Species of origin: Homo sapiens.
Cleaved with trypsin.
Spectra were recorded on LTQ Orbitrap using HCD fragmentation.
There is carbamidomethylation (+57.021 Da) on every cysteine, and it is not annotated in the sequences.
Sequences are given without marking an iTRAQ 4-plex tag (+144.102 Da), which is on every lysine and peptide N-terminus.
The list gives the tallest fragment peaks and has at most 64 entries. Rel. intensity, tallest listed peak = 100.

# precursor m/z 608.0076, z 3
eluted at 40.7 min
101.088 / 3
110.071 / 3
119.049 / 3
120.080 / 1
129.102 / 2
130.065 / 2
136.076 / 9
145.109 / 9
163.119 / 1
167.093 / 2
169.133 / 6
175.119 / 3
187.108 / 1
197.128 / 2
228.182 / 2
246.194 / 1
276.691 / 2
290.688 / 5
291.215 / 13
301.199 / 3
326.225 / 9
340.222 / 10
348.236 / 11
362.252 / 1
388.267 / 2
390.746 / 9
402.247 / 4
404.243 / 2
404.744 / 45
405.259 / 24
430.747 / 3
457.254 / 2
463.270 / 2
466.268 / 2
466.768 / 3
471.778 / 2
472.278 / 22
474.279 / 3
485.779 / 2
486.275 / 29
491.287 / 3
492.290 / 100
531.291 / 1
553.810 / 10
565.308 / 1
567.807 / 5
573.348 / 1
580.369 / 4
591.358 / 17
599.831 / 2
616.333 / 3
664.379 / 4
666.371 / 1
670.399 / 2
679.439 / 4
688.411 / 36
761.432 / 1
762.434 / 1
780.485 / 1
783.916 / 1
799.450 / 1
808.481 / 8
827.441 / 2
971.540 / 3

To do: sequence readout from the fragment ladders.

For the precursor at m/z 608.0076 in charge state 3+, the neutral mass is 1821.001 Da.

y ladder (C-terminus first), start = water + proton (19.018):
y1 291.215: +272.197 = K(+144.10)
y2 348.236: +57.021 = G
y3 405.259: +57.023 = G
y4 492.290: +87.031 = S
y5 591.358: +99.068 = V
y6 688.411: +97.053 = P
MH+ exceeds the last y ion by 1133.60, corresponding to unidentified residues

Reading the b ions from the N-terminus, with a proton (1.007) as the start:
b2 580.369: +579.362 = a gap, perhaps K(+144.10) + Y, after taking off the terminal +144.10
b3 679.439: +99.070 = V
b4 808.481: +129.042 = E
b5 971.540: +163.059 = Y

Joining the ladders at b 971.540 and y 688.411: 163.06 = Y

Combined: {579.362}VEYYPVSGGK. These steps give only the mass of each gap.

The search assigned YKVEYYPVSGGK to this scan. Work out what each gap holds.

(itraq4)-YK(itraq4) accounts for the 579.362 gap (calc. 579.362).
Whole peptide: calculated 1821.004 Da, measured 1821.001.

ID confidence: high
Peak annotations:
ion	m/z
immonium Y	136.076
intact tag	145.109
internal PV-CO	169.133
internal VS	187.108
internal PV	197.128
b2^2+	290.688
y1	291.215
b3^2+	340.222
y2	348.236
b4^2+	404.744
y3	405.259
y4-H2O	474.279
b5^2+	486.275
y4	492.290
b6^2+	567.807
y5-H2O	573.348
b2	580.369
y5	591.358
b7^2+	616.333
internal KVEY	664.379
y6-H2O	670.399
b3	679.439
y6	688.411
a4	780.485
b4	808.481
b5	971.540